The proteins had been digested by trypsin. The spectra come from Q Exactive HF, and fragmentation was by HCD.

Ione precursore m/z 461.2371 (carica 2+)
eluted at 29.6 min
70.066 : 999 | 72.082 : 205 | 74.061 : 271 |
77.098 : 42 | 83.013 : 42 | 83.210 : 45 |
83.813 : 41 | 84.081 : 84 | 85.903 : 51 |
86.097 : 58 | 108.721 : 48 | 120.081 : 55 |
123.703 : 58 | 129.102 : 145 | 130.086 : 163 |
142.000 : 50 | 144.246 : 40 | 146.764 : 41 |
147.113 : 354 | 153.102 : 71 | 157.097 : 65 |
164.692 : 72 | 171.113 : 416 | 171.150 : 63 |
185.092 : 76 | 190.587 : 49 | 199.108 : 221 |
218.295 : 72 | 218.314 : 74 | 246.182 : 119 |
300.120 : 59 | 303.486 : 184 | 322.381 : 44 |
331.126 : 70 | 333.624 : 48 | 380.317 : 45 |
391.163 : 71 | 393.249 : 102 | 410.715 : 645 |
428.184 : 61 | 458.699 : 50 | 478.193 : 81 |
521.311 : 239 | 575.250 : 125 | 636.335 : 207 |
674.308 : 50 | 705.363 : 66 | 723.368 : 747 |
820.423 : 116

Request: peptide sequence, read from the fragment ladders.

The precursor ion (m/z 461.2371, charge 2+) has a neutral mass of 920.460 Da.

From the C-terminus, the y series, with water plus one proton (19.018) as its origin:
y1 147.113: +128.095 = K
y2 246.182: +99.069 = V
y3 393.249: +147.067 = F
y? 521.311: +128.062 = possibly Q, or A + G (order not shown)
y? 636.335: +115.024 = D
y? 723.368: +87.033 = S
y? 820.423: +97.055 = P
Interval from the last y ion to the full peptide (MH+): 101.04 = T

That gives TPSD(128.062 Da)FVK; these steps do not settle the rest.

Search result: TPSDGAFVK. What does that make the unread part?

- GA: calculated 128.059, observed 128.062
Its calculated mass is 920.460 Da, and the precursor gives 920.460.

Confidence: 0.99
Identified fragments:
immonium P 70.066
immonium V 72.082
a(1) 74.061
immonium K-NH3 84.081
immonium F 120.081
y(1)-H2O 129.102
y(1)-NH3 130.086
y(1) 147.113
internal-PS-CO 157.097
a(2) 171.113
internal-PS 185.092
b(2) 199.108
y(2) 246.182
internal-PSD 300.120
internal-SDGA 331.126
internal-DGAF 391.163
y(3) 393.249
y(8)++ 410.715
y(5) 521.311
internal-PSDGAF 575.250
y(6) 636.335
y(7)-H2O 705.363
y(7) 723.368
y(8) 820.423